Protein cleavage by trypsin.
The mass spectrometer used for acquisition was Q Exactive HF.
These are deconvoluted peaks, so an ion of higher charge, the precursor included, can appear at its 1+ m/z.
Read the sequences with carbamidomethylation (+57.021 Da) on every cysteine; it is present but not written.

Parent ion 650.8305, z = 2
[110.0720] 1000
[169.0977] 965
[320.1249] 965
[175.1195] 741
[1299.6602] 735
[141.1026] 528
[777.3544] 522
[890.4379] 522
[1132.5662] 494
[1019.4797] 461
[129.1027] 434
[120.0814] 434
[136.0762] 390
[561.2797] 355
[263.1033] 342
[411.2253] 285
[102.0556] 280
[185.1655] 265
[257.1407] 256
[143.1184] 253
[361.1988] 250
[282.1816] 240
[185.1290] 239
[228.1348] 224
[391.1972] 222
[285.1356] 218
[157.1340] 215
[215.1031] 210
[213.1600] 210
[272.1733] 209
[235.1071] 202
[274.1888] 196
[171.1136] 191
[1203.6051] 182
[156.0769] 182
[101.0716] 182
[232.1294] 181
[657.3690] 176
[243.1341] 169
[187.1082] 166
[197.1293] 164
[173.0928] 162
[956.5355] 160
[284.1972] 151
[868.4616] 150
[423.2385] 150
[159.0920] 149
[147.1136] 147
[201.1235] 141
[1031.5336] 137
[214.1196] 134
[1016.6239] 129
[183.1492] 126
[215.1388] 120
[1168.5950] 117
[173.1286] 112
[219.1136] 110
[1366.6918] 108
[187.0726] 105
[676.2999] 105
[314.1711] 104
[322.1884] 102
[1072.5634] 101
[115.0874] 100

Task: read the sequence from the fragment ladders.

Precursor record: m/z 650.8305 | charge 2+ | neutral mass 1299.646 Da.

y-ion series, C-terminus onward, starting at 19.018 (water plus a proton):
y1 175.1195: +156.1017 = R
y2 361.1988: +186.0793 = W
y4 561.2797: +200.0809 = a gap that could be A + E
y5 676.2999: +115.0202 = D
y6 777.3544: +101.0545 = T
y7 890.4379: +113.0835 = L/I
y8 1019.4797: +129.0418 = E
y9 1132.5662: +113.0865 = L/I
y10 1203.6051: +71.0389 = A
What remains between the final y ion and the whole peptide (MH+)? 97.05 = P

b series from the N-terminal end, starting value H+ (1.007):
b2 169.0977: +168.0904 = a gap that could be A + P
b3 282.1816: +113.0839 = L/I
b4 411.2253: +129.0437 = E

What the steps support is PALELTD[200.0809]WR; they leave the rest open. L is written for L/I.

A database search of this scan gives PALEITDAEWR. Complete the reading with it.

The gap of 200.0809 is AE, calculated 200.080.
The peptide's calculated mass is 1299.646 Da.

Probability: 0.99
Matched peaks: immonium E = 102.0556, a2+ = 141.1026, immonium W = 159.0920, b2+ = 169.0977, y1+ = 175.1195, b3+ = 282.1816, internal ALE = 314.1711, y2+ = 361.1988, b4+ = 411.2253, y4+ = 561.2797, y5+ = 676.2999, y6+ = 777.3544, y7+ = 890.4379, y8+ = 1019.4797, y9+ = 1132.5662, y10+ = 1203.6051